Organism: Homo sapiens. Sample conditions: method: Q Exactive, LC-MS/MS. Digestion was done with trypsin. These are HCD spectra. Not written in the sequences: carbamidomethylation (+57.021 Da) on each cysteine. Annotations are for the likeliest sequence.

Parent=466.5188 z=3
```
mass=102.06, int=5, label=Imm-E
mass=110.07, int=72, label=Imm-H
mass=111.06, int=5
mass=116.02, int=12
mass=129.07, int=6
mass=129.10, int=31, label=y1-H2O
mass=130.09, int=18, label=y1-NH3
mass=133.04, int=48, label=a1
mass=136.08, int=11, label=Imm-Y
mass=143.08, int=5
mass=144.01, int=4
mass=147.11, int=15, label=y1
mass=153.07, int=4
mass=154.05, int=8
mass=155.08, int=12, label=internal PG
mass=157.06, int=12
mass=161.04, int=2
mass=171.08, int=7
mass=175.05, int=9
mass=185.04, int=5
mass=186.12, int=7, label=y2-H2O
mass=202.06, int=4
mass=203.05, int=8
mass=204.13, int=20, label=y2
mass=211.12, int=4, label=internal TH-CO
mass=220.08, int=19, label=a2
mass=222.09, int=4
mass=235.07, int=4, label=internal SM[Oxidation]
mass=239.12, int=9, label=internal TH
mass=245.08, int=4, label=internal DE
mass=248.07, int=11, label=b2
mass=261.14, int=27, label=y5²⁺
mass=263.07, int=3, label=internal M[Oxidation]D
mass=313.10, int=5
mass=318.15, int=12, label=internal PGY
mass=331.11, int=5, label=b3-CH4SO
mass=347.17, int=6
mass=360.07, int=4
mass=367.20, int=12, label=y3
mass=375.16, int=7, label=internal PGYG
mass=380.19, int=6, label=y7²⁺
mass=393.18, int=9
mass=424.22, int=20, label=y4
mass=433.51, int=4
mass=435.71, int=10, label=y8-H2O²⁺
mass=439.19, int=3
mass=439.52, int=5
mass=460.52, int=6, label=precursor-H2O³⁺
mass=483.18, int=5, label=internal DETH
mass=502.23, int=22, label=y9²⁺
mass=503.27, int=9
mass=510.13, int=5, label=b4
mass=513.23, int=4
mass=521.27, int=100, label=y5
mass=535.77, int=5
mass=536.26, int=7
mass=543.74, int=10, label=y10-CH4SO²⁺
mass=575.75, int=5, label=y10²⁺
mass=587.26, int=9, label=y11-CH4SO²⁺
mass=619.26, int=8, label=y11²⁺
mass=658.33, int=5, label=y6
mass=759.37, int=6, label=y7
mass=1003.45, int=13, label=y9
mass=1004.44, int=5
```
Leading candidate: CSM[Oxidation]DETHPGYGK
Confidence: 99%
Not ruled out: none found
Mods: oxidation on M3; Elemental formula: C56H84N16O22S2; Precursor error: -3.0 ppm; Organism: Homo sapiens; Precursor neutral mass: 1396.535 Da; Order not fixed by the main ion series: none